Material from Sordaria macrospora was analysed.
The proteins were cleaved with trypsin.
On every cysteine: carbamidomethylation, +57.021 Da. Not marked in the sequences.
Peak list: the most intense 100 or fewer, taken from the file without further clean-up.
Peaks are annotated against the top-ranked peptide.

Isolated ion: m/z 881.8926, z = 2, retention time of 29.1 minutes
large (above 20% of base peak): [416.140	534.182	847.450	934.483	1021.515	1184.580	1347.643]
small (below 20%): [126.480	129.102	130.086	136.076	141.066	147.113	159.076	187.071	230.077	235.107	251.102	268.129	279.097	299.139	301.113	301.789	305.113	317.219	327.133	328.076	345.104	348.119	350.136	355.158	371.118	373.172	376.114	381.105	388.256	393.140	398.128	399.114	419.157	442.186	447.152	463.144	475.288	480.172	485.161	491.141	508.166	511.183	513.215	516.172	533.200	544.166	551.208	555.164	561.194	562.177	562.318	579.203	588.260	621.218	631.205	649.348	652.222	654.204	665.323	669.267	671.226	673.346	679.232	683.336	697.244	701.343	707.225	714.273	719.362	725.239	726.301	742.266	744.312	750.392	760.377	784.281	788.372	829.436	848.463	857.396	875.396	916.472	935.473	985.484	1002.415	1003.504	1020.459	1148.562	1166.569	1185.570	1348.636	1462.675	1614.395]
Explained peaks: 129.102 y1-H2O | 130.086 y1-NH3 | 136.076 Imm-Y | 147.113 y1 | 159.076 a2 | 187.071 b2 | 230.077 internal DN | 251.102 internal YS | 279.097 internal DY | 299.139 internal YY-CO | 301.113 b3 | 317.219 y3 | 327.133 internal YY | 345.104 internal DND | 373.172 internal SSPT | 388.256 y4 | 393.140 internal NDY | 398.128 b4-H2O | 399.114 b4-NH3 | 416.140 b4 | 475.288 y5 | 508.166 internal DNDY | 551.208 a5 | 561.194 b5-H2O | 562.177 b5-NH3 | 562.318 y6 | 579.203 b5 | 649.348 y7 | 665.323 y13-H2O^2 | 714.273 a6 | 725.239 b6-NH3 | 742.266 b6 | 750.392 y8 | 829.436 y9-H2O | 847.450 y9 | 916.472 y10-H2O | 934.483 y10 | 1003.504 y11-H2O | 1021.515 y11 | 1166.569 y12-H2O | 1184.580 y12 | 1347.643 y13 | 1348.636 y13+i | 1462.675 y14
Match: ADNDYYSSPTSSSAGIK
How sure: 0.99
Mods: none | Formula: C74H111N19O31 | Explained intensity: 79% | Bonds covered: 14 of 16 | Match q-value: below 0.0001 | Peptide ends: one end was not made by the enzyme | Residues the ladder does not order: A1-D2, G15-I16